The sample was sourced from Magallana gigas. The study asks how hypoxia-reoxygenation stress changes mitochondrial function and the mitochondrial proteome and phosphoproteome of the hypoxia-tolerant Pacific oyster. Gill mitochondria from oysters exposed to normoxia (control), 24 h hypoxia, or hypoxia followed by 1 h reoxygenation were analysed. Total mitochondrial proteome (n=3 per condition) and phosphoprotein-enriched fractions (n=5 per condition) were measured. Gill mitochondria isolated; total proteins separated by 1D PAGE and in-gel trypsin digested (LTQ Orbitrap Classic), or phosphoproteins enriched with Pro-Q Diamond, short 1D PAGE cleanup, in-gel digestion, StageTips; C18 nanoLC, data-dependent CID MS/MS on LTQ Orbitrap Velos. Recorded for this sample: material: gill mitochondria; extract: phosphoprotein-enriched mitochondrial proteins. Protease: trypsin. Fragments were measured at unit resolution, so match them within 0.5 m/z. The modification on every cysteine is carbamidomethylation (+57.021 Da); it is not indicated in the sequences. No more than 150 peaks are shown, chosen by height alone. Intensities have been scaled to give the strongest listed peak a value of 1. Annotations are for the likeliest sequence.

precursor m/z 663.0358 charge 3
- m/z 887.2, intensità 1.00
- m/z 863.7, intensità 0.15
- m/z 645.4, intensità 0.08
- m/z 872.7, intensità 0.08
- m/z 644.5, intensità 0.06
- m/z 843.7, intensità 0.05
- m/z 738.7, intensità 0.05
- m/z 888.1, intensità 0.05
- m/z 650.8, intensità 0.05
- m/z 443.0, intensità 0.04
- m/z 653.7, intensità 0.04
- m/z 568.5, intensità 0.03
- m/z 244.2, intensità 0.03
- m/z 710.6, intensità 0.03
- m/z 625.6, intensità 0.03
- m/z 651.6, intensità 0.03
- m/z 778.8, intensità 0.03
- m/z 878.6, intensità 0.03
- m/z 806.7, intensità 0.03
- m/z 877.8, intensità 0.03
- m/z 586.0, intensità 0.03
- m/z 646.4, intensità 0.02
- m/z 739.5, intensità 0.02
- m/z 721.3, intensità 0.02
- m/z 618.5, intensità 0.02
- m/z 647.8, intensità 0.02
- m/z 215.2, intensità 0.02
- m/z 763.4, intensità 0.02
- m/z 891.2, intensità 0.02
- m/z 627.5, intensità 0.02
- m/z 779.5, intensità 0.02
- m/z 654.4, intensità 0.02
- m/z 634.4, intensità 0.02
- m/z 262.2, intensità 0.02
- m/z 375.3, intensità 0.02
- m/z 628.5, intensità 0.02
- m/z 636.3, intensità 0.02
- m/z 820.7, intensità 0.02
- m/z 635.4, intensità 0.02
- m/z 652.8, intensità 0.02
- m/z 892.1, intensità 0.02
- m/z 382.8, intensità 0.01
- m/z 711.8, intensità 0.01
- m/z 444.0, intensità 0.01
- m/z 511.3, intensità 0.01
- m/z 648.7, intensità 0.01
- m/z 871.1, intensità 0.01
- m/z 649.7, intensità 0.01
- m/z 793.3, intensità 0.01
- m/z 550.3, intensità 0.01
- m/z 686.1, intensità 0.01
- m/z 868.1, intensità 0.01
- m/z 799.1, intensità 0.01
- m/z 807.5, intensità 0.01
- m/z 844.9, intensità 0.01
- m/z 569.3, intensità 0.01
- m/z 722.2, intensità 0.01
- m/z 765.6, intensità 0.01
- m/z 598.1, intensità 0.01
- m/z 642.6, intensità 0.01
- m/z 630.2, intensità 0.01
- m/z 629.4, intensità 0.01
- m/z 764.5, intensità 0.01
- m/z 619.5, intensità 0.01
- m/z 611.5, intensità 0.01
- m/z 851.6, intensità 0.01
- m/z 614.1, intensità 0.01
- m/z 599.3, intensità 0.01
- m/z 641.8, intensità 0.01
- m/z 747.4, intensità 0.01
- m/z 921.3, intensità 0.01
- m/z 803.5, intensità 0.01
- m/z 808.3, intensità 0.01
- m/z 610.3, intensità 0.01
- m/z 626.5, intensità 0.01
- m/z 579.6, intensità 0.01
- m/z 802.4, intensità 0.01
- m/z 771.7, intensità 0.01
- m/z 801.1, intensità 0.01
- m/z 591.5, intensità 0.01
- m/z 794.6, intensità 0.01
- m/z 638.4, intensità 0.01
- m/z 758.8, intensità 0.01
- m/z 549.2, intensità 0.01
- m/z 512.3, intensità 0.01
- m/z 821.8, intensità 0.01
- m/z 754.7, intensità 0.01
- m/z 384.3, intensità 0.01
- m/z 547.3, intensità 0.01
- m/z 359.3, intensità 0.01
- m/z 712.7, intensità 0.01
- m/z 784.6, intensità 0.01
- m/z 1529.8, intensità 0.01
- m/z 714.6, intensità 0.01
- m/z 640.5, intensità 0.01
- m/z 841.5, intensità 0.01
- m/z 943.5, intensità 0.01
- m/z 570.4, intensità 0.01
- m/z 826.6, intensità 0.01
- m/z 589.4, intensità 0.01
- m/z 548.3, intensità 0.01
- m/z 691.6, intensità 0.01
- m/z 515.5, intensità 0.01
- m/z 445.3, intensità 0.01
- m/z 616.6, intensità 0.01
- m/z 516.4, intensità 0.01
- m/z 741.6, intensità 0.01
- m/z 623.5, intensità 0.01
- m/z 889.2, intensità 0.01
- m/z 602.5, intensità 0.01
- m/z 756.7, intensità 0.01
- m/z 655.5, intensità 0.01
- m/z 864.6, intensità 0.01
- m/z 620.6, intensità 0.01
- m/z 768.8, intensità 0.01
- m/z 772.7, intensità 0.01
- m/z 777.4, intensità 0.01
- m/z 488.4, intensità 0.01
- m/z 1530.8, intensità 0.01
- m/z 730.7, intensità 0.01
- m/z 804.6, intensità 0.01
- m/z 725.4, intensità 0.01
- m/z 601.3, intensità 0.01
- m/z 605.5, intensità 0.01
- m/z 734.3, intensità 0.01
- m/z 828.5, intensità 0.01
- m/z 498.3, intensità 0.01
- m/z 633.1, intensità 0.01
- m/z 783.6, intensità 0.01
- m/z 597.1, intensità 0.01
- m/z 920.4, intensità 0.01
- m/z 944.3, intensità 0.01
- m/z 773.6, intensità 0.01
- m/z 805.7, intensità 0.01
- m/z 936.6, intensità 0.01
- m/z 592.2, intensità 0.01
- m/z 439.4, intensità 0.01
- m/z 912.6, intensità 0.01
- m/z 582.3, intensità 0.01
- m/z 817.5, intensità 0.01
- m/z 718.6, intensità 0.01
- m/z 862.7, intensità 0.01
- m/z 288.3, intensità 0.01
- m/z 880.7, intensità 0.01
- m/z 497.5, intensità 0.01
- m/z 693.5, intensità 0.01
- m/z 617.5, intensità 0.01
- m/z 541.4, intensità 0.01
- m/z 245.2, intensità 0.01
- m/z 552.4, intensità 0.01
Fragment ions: b2 at 215.2, y14²⁺ at 721.3, y15²⁺ at 778.8, y16²⁺ at 843.7, b17-H2O²⁺ at 863.7, b17²⁺ at 872.7, y17²⁺ at 887.2
Ranking:
1. TLSEDATSLLSGLLVKDPK (0.99)
Modifications: none | Chemical formula: C87H151N21O31 | Error: -1.5 ppm | Observed mass: 1986.086 Da | Order not shown by the fragments: T1-L2, A6-D17, P18-K19